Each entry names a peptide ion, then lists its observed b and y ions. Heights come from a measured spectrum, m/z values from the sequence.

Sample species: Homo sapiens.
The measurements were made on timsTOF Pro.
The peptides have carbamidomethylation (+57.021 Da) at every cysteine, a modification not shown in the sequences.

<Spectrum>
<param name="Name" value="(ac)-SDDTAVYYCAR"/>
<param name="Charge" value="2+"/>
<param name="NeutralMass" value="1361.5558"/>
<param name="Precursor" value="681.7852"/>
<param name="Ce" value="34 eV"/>
<mz>360.104 406.187 461.151 532.189 569.250 631.257 732.313 831.382 902.419 1003.467 1118.494 1233.521</mz>
<intensity>24.6 25.1 41.1 22.6 47.8 25.1 100.0 41.6 21.2 18.2 31.6 20.7</intensity>
<assignment>"b3" "y3" "b4" "b5" "y4" "b6" "y5" "y6" "y7" "y8" "y9" "y10"</assignment>
</Spectrum>

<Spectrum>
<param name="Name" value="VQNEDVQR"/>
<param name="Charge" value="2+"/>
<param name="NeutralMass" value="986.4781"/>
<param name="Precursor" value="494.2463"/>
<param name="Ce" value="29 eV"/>
<mz>303.178 342.177 402.246 471.220 517.273 586.247 646.315 760.358 813.374 888.417</mz>
<intensity>15.6 31.9 42.2 24.5 12.8 11.9 19.3 100.0 6.0 15.1</intensity>
<assignment>"y2" "b3" "y3" "b4" "y4" "b5" "y5" "y6" "b7" "y7"</assignment>
</Spectrum>

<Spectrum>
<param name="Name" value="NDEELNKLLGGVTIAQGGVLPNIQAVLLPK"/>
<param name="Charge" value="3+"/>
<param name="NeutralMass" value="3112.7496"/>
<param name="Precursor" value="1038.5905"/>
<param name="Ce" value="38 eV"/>
<mz>470.334 546.842 569.402 603.384 640.439 843.384 916.554 955.005 956.468 1069.552 1092.678 1205.762 1379.261 1383.711</mz>
<intensity>68.9 72.7 65.1 69.7 67.4 36.4 100.0 83.3 34.8 68.2 45.5 39.4 47.0 39.4</intensity>
<assignment>"y4" "y10++" "y5" "y11++" "y6" "b7" "y18++" "b19++" "b8" "b9" "y10" "y11" "b27++" "b13"</assignment>
</Spectrum>

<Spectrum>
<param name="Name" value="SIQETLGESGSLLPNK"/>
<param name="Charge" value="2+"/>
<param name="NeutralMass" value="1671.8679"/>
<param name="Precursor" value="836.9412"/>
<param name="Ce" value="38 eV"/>
<mz>261.156 329.182 358.208 458.225 471.293 559.272 584.377 671.409 672.356 728.430 729.378 815.462 944.505 945.452 1001.526 1089.506 1114.610 1202.590 1215.658 1315.674 1344.701</mz>
<intensity>70.2 76.8 100.0 49.0 54.3 32.4 60.9 21.2 34.4 75.5 46.4 40.4 45.0 66.2 49.7 24.5 29.2 37.7 29.2 25.8 38.4</intensity>
<assignment>"y2" "b3" "y3" "b4" "y4" "b5" "y5" "y6" "b6" "y7" "b7" "y8" "y9" "b9" "y10" "b11" "y11" "b12" "y12" "b13" "y13"</assignment>
</Spectrum>

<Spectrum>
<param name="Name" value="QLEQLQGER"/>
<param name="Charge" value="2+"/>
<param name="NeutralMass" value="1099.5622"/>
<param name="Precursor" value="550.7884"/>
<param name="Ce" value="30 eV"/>
<mz>361.183 489.242 602.326 730.384 859.427 972.511</mz>
<intensity>100.0 67.3 70.0 44.6 40.9 97.3</intensity>
<assignment>"y3" "y4" "y5" "y6" "y7" "y8"</assignment>
</Spectrum>

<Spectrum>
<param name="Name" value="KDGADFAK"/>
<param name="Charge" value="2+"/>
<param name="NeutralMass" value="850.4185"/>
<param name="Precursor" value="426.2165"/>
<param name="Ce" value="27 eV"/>
<mz>244.129 365.218 372.188 480.245 487.215 608.304 634.283 705.320 723.331</mz>
<intensity>93.5 100.0 55.6 36.6 43.1 49.7 71.2 72.6 88.9</intensity>
<assignment>"b2" "y3" "b4" "y4" "b5" "y6" "b6" "b7" "y7"</assignment>
</Spectrum>

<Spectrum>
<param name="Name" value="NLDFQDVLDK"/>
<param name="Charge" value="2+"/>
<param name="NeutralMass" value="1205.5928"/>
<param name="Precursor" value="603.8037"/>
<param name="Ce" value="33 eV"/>
<mz>228.134 262.140 343.161 375.224 474.292 490.230 589.319 618.288 717.378 733.315 832.384 864.446 979.473 1092.557</mz>
<intensity>14.8 44.8 13.3 29.5 24.0 7.9 23.2 1.5 23.2 6.6 8.2 83.1 100.0 11.3</intensity>
<assignment>"b2" "y2" "b3" "y3" "y4" "b4" "y5" "b5" "y6" "b6" "b7" "y7" "y8" "y9"</assignment>
</Spectrum>

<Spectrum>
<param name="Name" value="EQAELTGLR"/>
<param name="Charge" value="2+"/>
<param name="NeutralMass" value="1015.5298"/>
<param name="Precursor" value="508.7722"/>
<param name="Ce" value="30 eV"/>
<mz>288.203 345.224 446.272 559.356 688.399 759.436</mz>
<intensity>38.7 45.8 31.0 25.8 17.4 100.0</intensity>
<assignment>"y2" "y3" "y4" "y5" "y6" "y7"</assignment>
</Spectrum>

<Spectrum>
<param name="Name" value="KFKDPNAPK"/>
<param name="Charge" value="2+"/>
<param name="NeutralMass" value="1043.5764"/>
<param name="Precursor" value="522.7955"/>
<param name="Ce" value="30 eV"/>
<mz>315.203 404.266 526.298 641.325 769.420 801.425 898.478 916.489</mz>
<intensity>53.9 93.2 59.8 100.0 63.2 88.0 22.2 90.6</intensity>
<assignment>"y3" "b3" "y5" "y6" "y7" "b7" "b8" "y8"</assignment>
</Spectrum>

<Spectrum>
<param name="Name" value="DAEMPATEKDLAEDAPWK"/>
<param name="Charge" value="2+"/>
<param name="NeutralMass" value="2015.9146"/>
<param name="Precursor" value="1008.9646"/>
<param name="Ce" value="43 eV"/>
<mz>316.114 447.154 501.282 615.244 616.309 1088.456 1701.815</mz>
<intensity>87.4 100.0 72.4 63.2 83.9 63.2 95.4</intensity>
<assignment>"b3" "b4" "y4" "b6" "y5" "b10" "y15"</assignment>
</Spectrum>